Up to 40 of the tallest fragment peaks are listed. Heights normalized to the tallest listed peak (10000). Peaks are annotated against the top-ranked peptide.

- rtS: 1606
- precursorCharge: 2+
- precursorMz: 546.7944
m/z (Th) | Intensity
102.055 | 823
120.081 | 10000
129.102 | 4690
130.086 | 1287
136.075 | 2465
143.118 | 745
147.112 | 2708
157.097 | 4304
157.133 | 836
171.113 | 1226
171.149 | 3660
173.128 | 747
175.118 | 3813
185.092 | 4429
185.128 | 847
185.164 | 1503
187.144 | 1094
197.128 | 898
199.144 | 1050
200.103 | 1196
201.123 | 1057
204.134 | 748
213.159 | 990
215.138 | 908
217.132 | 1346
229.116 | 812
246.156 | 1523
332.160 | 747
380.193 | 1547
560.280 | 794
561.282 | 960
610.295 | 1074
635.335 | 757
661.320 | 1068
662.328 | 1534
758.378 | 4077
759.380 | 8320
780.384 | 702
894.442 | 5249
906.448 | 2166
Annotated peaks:
- y1, 175.118
- y5, 610.295
- y8, 894.442
- b2, 199.144
- a2, 171.149
- Imm-Y, 136.075
Possible identities: {"VVGNLNTGYR": "90%"}
Modified residues: none | Calculated mass: 1091.5724 Da | Mass error: +1.7 ppm | Backbone bonds with an ion: 3 of 9

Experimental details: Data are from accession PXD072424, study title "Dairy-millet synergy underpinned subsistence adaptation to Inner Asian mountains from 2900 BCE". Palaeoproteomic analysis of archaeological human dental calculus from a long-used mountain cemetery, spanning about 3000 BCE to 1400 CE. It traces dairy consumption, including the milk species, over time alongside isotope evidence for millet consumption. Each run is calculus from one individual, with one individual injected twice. Experimental condition: organism: Homo sapiens; material: dental calculus; extract: EDTA demineralization, FASP tryptic digest. Digested with trypsin. The experiment used Q Exactive HF as its mass spectrometer.